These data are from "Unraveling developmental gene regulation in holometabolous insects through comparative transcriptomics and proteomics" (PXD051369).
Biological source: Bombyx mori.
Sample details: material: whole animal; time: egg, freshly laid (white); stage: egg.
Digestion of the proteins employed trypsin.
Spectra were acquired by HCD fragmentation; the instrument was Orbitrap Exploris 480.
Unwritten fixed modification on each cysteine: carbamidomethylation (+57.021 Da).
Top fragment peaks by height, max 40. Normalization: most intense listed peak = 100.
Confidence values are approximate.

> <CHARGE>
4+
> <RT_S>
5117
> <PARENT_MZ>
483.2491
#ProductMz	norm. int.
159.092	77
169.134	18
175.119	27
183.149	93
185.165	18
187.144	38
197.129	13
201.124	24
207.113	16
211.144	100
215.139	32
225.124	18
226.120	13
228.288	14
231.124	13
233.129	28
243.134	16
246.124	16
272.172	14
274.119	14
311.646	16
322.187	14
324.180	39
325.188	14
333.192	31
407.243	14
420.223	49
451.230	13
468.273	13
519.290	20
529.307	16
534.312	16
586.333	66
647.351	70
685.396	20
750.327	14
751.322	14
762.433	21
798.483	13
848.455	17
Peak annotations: 333.192 -> y2 | 420.223 -> y3 | 519.290 -> y4 | 848.455 -> y7 | 211.144 -> b2 | 183.149 -> a2 | 159.092 -> imm. W
Best candidate: [+26.0157]-IAYGDGVDKHTDLVSWK [long shot]
Observed mass: 1928.967 Da